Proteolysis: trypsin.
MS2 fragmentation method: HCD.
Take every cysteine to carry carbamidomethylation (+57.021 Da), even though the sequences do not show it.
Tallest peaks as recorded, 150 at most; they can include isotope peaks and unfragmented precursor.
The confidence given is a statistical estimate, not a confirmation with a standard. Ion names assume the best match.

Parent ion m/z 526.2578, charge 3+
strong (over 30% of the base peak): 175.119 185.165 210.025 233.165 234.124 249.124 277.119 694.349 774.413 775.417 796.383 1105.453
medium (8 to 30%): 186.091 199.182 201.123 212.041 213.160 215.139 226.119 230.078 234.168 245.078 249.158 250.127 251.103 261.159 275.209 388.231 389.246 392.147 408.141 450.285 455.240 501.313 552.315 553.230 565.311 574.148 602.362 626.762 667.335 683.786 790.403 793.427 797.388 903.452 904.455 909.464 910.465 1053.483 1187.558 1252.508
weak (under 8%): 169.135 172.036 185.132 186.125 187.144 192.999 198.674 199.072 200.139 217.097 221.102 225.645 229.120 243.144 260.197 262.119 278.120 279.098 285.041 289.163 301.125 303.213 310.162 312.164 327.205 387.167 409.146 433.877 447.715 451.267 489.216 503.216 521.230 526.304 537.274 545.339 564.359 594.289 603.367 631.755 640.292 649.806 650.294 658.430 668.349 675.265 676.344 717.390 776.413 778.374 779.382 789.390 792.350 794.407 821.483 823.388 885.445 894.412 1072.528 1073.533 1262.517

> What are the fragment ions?
y2 = 275.209, y3 = 389.246, y4 = 552.315, y5 = 667.335, y6 = 796.383, y7 = 909.464, y7 2+ = 455.240, y8 = 1072.528, y9 = 1187.558, y9 2+ = 594.289, b2 = 261.159, y6-H2O = 778.374, y10-H2O 2+ = 649.806, b5-H2O = 650.294, a2 = 233.165, a2 13C = 234.168, y6-H2O 13C = 779.382, y6 13C = 797.388, y7 13C = 910.465, y8 13C = 1073.533

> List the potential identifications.
1. LFEDYLEDYNKK | 0.99
Further peaks fit a co-eluting peptide: FEGDTLVNR/2 at m/z 525.77, with y1 = 175.119, b2 = 277.119, y2 = 289.163, y3 = 388.231, y4 = 501.313, y5 = 602.362, y6 = 717.390, y7 = 774.413, y8 = 903.452